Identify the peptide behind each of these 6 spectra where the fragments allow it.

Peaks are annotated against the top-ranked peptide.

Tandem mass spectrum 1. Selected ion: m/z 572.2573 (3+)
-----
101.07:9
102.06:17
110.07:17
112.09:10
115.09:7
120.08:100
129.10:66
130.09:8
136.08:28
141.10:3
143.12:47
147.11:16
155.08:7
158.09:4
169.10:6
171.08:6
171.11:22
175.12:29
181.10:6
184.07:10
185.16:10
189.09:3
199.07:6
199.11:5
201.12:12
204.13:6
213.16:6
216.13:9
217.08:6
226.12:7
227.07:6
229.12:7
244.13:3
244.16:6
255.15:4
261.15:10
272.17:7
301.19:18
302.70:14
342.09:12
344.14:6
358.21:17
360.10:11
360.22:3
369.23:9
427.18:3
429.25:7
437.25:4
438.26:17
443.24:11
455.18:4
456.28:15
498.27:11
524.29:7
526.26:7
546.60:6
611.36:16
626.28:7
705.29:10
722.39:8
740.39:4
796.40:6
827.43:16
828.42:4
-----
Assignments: 102.06 [imm(E)], 120.08 [imm(F)], 129.10 [y(1)-H2O+], 130.09 [y(1)-NH3+], 143.12 [a(2)+], 147.11 [y(1)+], 171.11 [b(2)+], 204.13 [y(2)+], 226.12 [internal AGP], 301.19 [y(3)+], 342.09 [internal EDD-H2O], 344.14 [internal VED], 358.21 [y(4)+], 360.10 [internal EDD], 429.25 [y(5)+], 498.27 [y(6)-H3PO4+], 611.36 [y(7)-H3PO4+], 740.39 [y(8)-H3PO4+], 827.43 [y(9)-H3PO4+]
Best hit: AVEDDIFSELS[Phospho]AGPGK
Confidence: 0.95
Runners-up: none
Bonds covered: 6 of 15
Protein's organism: Neurospora crassa

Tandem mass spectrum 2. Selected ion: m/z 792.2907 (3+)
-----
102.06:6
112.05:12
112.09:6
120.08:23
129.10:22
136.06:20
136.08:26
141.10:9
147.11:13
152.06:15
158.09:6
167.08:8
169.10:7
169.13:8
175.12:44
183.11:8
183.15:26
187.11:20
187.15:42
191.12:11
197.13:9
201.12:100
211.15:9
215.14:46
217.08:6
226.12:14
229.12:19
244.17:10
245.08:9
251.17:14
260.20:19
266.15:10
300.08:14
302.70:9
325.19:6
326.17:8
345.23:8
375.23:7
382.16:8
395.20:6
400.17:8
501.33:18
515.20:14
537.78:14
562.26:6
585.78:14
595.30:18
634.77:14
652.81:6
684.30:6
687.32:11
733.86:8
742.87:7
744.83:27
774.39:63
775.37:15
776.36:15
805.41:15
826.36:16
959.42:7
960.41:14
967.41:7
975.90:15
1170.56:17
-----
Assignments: 102.06 [imm(E)], 112.09 [imm(R-NH3)], 136.08 [imm(Y)], 158.09 [y(1)-NH3+], 175.12 [y(1)+], 201.12 [a(2)+], 229.12 [b(2)+], 251.17 [y(4)++], 501.33 [y(4)+], 537.78 [y(9)++], 595.30 [y(10)++], 652.81 [y(11)++], 687.32 [y(12)-H3PO4++], 744.83 [y(13)-H3PO4++], 826.36 [y(14)-H3PO4++]
Best hit: DLDS[Phospho]DYDS[Phospho]DDVEETDIGRR
Confidence: 0.98
Runners-up: none
Bonds covered: 6 of 18
Protein's organism: Neurospora crassa

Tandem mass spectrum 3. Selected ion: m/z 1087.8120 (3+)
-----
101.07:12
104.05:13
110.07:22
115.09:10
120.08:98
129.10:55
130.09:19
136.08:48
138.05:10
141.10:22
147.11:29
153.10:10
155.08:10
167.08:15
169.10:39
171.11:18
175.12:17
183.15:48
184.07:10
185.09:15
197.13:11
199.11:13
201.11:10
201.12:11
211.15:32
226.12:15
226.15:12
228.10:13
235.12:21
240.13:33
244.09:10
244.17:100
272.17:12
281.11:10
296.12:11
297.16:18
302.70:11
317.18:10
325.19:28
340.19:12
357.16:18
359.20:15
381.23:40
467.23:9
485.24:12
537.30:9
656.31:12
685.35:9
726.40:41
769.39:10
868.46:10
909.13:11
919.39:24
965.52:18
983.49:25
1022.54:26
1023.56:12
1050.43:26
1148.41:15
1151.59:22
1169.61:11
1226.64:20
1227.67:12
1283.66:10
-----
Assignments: 104.05 [imm(M)], 110.07 [imm(H)], 120.08 [imm(F)], 129.10 [y(1)-H2O+], 130.09 [y(1)-NH3+], 136.08 [imm(Y)], 147.11 [y(1)+], 226.12 [internal GPA], 240.13 [internal PAA], 297.16 [internal GPAA], 325.19 [internal PIN], 381.23 [y(3)+], 726.40 [y(6)+], 868.46 [y(8)+], 919.39 [b(8)-H3PO4+], 965.52 [y(9)+], 1022.54 [y(10)+], 1050.43 [b(9)-H3PO4+], 1148.41 [b(9)+], 1169.61 [y(11)+], 1283.66 [y(12)+]
Best hit: RTYAS[Phospho]ENDMPSEGSYPINFGPAAPFTPHK
Confidence: 0.60
Runners-up: RT[Phospho]YASENDMPSEGSYPINFGPAAPFTPHK - 0.30
The doubt is over which residue is modified.
Protein's organism: Neurospora crassa

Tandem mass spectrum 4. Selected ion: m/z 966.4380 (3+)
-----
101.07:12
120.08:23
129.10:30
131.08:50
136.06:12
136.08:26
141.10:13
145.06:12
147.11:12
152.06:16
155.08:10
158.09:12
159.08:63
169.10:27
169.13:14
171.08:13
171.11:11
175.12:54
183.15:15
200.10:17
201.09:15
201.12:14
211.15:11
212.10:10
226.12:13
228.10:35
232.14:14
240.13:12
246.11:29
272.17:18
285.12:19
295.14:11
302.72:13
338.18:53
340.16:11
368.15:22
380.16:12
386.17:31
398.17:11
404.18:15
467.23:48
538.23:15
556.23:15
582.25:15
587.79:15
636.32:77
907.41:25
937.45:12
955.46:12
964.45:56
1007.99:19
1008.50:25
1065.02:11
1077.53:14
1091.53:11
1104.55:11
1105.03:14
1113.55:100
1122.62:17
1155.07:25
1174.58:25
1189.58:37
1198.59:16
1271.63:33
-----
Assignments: 131.08 [a(2)+], 136.08 [imm(Y)], 141.10 [internal PA-CO], 145.06 [internal SG], 155.08 [internal GP], 158.09 [y(1)-NH3+], 159.08 [b(2)+], 169.10 [internal PA], 171.11 [internal LG], 175.12 [y(1)+], 183.15 [internal PL-CO], 211.15 [internal PL], 212.10 [internal PN], 228.10 [b(3)-H2O+], 246.11 [b(3)+], 285.12 [b(4)-H2O+], 338.18 [y(2)+], 386.17 [b(5)-H2O+], 404.18 [b(5)+], 467.23 [y(3)+], 582.25 [y(4)+], 587.79 [y(10)++], 636.32 [y(11)++], 907.41 [y(7)+], 1007.99 [y(19)++], 1008.50 [y(19)++ 13C], 1065.02 [y(20)++], 1077.53 [y(9)+], 1104.55 [y(21)-H2O++], 1105.03 [y(21)-NH3++], 1113.55 [y(21)++], 1155.07 [y(22)-H3PO4++], 1174.58 [y(10)+], 1198.59 [y(23)-H3PO4++], 1271.63 [y(11)+]
Best hit: SASGTST[Phospho]PNSGSSRPATPPLGPVEDEYR
Confidence: 0.90
Runners-up: none
Bonds covered: 14 of 27
Protein's organism: Neurospora crassa

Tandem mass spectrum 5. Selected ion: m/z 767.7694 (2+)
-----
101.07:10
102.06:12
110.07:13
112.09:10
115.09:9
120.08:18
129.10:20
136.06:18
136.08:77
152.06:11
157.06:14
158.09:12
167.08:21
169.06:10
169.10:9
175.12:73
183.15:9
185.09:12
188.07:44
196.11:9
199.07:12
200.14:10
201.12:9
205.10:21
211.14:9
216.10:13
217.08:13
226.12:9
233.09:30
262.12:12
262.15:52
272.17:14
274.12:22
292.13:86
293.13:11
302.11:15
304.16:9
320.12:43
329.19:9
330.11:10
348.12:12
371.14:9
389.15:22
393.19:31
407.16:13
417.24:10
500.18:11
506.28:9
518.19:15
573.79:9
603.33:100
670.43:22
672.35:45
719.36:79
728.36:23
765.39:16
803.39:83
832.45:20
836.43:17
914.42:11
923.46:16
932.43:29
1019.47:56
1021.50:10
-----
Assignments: 102.06 [imm(E)], 112.09 [imm(R-NH3)], 136.08 [imm(Y)], 157.06 [b(2)-H3PO4+], 158.09 [y(1)-NH3+], 175.12 [y(1)+], 183.15 [internal PL-CO], 199.07 [internal SE-H2O], 211.14 [internal PL], 217.08 [internal SE], 262.15 [y(2)+], 320.12 [b(3)-H3PO4+], 348.12 [internal SEM], 393.19 [y(3)+], 407.16 [b(4)-H3PO4+], 506.28 [y(4)+], 603.33 [y(5)+], 672.35 [y(6)-H3PO4+], 803.39 [y(7)-H3PO4+], 932.43 [y(8)-H3PO4+], 1019.47 [y(9)-H3PO4+]
Best hit: SS[Phospho]YSEMS[Phospho]PLMSR
Confidence: 0.65
Runners-up: S[Phospho]SYSEMS[Phospho]PLMSR - 0.35
The doubt is over which residue is modified.
Protein's organism: Neurospora crassa

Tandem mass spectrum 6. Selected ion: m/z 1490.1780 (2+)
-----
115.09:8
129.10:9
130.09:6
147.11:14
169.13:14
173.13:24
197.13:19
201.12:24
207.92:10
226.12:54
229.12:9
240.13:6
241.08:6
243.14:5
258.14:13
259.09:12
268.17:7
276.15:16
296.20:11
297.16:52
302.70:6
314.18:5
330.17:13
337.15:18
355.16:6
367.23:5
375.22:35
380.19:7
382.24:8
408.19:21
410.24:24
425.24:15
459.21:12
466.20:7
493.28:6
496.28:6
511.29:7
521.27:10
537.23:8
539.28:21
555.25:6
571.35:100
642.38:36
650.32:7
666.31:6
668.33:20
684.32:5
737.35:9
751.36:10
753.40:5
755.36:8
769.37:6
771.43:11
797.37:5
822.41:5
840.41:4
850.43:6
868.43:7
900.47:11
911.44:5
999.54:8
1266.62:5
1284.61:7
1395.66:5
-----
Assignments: 129.10 [y(1)-H2O+], 130.09 [y(1)-NH3+], 147.11 [y(1)+], 169.13 [internal PV-CO], 173.13 [a(2)+], 197.13 [internal PV], 201.12 [b(2)+], 226.12 [internal PQ], 229.12 [internal VE], 241.08 [internal EE-H2O], 258.14 [y(2)-H2O+], 259.09 [internal EE], 268.17 [internal APV], 276.15 [y(2)+], 296.20 [internal PVV], 297.16 [internal PQA], 330.17 [b(3)+], 337.15 [internal EPQ-H2O], 355.16 [internal EPQ], 367.23 [internal APVV], 375.22 [y(3)+], 410.24 [internal PQAL], 425.24 [internal PVVE], 459.21 [b(4)+], 539.28 [internal PQALE], 571.35 [y(5)+], 642.38 [y(6)+], 666.31 [b(6)-H2O+], 668.33 [internal PQALEE], 684.32 [b(6)+], 737.35 [b(7)-H2O+], 755.36 [b(7)+], 771.43 [y(7)+], 850.43 [b(8)-H2O+], 868.43 [b(8)+], 900.47 [y(8)+], 999.54 [y(9)+], 1284.61 [y(12)-H3PO4+]
Best hit: TVEEPQALEETAAVETS[Phospho]DVEEAPVVEK
Confidence: 0.55
Runners-up: TVEEPQALEETAAVET[Phospho]SDVEEAPVVEK - 0.45
The doubt is over which residue is modified.
Protein's organism: Neurospora crassa

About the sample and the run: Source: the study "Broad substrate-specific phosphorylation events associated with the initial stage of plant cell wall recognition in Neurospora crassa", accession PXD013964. The sample derives from Neurospora crassa. Peptides were produced with trypsin as the protease. The instrument was Q Exactive.